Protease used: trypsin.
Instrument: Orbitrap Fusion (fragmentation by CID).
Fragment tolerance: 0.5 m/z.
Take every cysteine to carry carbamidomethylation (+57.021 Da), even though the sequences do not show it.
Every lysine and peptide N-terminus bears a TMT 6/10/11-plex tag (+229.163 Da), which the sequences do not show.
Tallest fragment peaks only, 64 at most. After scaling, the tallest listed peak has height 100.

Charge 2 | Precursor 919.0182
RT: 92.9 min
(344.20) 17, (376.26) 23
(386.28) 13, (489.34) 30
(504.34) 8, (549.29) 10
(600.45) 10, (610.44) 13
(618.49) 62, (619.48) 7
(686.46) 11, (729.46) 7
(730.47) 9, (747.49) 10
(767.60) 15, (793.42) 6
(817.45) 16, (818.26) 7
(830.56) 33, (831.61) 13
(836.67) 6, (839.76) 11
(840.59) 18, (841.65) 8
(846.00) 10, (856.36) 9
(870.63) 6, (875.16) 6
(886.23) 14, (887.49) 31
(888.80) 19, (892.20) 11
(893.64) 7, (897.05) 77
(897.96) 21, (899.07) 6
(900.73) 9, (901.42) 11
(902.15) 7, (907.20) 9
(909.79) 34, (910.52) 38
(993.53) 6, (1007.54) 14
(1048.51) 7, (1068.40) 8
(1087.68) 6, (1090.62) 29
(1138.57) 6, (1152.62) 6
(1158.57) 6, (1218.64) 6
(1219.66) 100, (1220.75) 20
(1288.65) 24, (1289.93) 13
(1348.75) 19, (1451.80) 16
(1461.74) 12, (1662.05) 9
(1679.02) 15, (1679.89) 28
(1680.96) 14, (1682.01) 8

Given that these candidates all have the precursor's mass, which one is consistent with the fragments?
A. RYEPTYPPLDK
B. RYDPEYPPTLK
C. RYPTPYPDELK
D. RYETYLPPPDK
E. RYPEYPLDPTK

Option: C; peptide: RYPTPYPDELK. Matched b and y ions per candidate: 6 for A, 8 for B, 17 for C, 7 for D and 7 for E.

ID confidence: 99%
Annotation: 376.26 = y1 | 386.28 = b1 | 489.34 = y2 | 504.34 = b6++ | 549.29 = b2 | 600.45 = y3-H2O | 610.44 = b8++ | 618.49 = y3 or a3 | 729.46 = b4-H2O | 730.47 = b4-NH3 | 747.49 = b4 | 830.56 = y5 | 831.61 = y5 M+1 | 909.79 = prec-H2O++ | 993.53 = y6 | 1007.54 = b6 | 1087.68 = b7-NH3 | 1090.62 = y7 | 1219.66 = b8 | 1220.75 = b8 M+1 | 1288.65 = y9 | 1348.75 = b9 | 1451.80 = y10 | 1461.74 = b10